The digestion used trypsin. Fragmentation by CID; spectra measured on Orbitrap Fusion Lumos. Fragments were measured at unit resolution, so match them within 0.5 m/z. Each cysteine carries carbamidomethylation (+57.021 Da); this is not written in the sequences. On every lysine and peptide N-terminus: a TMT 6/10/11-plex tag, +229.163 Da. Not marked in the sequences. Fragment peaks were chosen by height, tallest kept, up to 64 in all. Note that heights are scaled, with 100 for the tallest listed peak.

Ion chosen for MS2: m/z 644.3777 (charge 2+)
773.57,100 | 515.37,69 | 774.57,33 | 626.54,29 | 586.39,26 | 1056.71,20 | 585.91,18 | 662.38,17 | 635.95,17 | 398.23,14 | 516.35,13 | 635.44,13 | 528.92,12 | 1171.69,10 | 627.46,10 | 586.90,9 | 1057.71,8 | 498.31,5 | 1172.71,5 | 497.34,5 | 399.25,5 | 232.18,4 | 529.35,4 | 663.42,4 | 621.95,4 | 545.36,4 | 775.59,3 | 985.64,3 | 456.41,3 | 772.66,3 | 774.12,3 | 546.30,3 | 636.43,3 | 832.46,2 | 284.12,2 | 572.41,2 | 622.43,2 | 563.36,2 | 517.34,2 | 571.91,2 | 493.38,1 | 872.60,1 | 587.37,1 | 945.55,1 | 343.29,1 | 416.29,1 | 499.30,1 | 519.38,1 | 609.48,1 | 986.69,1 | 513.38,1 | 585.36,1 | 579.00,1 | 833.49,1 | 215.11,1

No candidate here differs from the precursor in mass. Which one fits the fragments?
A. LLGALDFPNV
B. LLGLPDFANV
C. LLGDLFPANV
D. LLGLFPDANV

D fits best. The matched b and y ions number 8 for A, 11 for B, 9 for C and 13 for D.

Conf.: confident, 99%
Marked peaks: 232.18 y2 | 456.41 b2 | 497.34 y5-H2O | 498.31 y5-NH3 | 499.30 y5-NH3 isotope | 515.37 y5 | 516.35 y5 isotope | 626.54 b4 | 627.46 b4 isotope | 635.44 precursor-H2O++ | 662.38 y6 | 663.42 y6 isotope | 773.57 b5 | 832.46 y8 | 833.49 y8 isotope | 985.64 b7 | 986.69 b7 isotope | 1056.71 b8 | 1057.71 b8 isotope